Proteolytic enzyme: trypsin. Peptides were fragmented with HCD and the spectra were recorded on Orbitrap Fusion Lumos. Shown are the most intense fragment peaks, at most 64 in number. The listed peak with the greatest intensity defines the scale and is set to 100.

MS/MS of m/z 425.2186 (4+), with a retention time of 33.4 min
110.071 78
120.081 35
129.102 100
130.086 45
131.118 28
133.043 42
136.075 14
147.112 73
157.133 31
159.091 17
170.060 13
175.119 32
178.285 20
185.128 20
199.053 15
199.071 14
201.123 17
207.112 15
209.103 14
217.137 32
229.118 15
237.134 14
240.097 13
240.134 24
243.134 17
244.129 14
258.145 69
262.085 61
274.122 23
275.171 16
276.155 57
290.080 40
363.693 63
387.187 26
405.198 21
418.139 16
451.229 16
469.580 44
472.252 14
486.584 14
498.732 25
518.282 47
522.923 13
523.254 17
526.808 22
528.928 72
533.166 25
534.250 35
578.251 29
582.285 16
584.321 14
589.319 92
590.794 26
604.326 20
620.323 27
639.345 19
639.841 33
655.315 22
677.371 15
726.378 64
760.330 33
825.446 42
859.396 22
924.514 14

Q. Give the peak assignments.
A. immonium H 110.071, y(1)-H2O+ 129.102, y(1)-NH3+ 130.086, immonium C(cam) 133.043, y(1)+ 147.112, int. AL-CO 157.133, int. AL 185.128, int. HA 209.103, int. VH 237.134, int. LE 243.134, int. DK 244.129, y(2)-H2O+ 258.145, int. C(+57.02)E-CO 262.085, b(2)+ 274.122, y(2)+ 276.155, int. C(+57.02)E 290.080, y(6)++ 363.693, y(3)-H2O+ 387.187, y(3)+ 405.198, int. C(+57.02)EQ 418.139, int. HALE 451.229, y(4)+ 518.282, y(9)++ 526.808, y(13)+++ 528.928, int. C(+57.02)EQD 533.166, y(10)++ 584.321, y(5)+ 589.319, b(10)++ 590.794, y(11)-H2O++ 639.345, y(11)-NH3++ 639.841, y(6)+ 726.378, y(7)+ 825.446, y(8)+ 924.514

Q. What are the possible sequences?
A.
- LC(+57.02)EQDKVVHALEEK [0.99]

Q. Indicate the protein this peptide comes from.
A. Pleckstrin homology domain-containing family A member 5 (PLEKHA5, Q9HAU0), residues 642 to 655.

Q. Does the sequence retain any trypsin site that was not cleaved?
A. After K6; 1 in total.